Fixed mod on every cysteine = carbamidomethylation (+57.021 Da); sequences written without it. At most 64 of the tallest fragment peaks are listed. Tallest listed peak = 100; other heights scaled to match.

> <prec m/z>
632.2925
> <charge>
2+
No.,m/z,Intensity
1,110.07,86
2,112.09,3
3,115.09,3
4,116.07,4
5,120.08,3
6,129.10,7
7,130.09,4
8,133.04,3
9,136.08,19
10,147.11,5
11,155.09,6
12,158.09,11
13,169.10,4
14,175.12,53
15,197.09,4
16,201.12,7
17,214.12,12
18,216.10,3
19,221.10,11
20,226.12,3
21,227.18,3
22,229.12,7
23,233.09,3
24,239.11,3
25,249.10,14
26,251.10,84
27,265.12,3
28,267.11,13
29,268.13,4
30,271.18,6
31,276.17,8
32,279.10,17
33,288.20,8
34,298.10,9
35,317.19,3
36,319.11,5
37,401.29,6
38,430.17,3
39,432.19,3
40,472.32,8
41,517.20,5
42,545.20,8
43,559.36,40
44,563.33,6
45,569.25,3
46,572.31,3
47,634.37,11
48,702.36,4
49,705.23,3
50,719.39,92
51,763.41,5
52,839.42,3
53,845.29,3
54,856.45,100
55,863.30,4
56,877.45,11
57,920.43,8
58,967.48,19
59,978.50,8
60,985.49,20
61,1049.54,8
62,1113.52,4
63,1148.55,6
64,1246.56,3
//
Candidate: DYEHCSALLR
Est. probability: 99%
Modifications: only the fixed ones; Elemental formula: C53H82N16O18S; Precursor mass error: -0.7 ppm; Backbone bonds with an ion: 9 of 9; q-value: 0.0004
Peak labels: 856.45 y7, 719.39 y6, 110.07 imm. H, 251.10 a2, 175.12 y1, 559.36 y5, 985.49 y8, 967.48 y8-18, 136.08 imm. Y, 279.10 b2, 249.10 int(EH-18), 267.11 int(EH), 158.09 y1-17, 298.10 int(HC), 472.32 y4, 545.20 b4, 288.20 y2, 271.18 y2-17, 401.29 y3, 1148.55 y9, 319.11 int(CSA), 517.20 a4, 863.30 b7, 702.36 y6-17, 432.19 int(CSAL), 239.11 int(EH-28), 845.29 b7-18, 839.42 y7-17, 133.04 imm. C(cam), 112.09 imm. R-17, 430.17 int(YEH), 705.23 b5, 227.18 int(LL)

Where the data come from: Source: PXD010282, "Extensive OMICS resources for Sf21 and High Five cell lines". The study covers Spodoptera frugiperda and Trichoplusia ni. Sample conditions: strain: Sf21; material: cells; extract: tryptic peptides, high pH reversed-phase prefractionated; method: MaxQuant Andromeda peak list, HCD FTMS. Proteolysis: trypsin. Peaks come from MaxQuant's processed lists, in which most multiply charged fragments are given as 1+.